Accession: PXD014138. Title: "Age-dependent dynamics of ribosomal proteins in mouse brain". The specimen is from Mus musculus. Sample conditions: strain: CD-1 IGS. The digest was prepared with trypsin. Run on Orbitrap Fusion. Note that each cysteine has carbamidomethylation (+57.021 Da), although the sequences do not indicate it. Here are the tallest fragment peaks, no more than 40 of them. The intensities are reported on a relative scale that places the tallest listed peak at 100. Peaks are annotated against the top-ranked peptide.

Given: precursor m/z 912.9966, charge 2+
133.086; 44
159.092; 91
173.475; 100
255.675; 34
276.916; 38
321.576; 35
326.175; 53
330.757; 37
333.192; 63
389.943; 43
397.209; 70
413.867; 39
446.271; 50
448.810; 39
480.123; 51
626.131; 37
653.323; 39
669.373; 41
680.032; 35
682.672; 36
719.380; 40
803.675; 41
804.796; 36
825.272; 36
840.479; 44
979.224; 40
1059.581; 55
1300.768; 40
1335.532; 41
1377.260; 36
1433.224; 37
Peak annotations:
333.192	y2
446.271	y3
1059.581	y8
326.175	b3
397.209	b4
653.323	b6
159.092	Imm-W
Candidates, best first:
#1 [Gln->pyro-Glu]-QITAQQINKLEELWK (90%)
Elemental formula: C83H133N21O25
Mass error: +0.3 ppm
Bonds covered: 6 of 14
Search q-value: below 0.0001
From protein: Regulator of nonsense transcripts 1 (Upf1, Q9EPU0)
Precursor neutral mass: 1823.979 Da
Stretches of unproven order: Q1-T3, N8-E12, W14-K15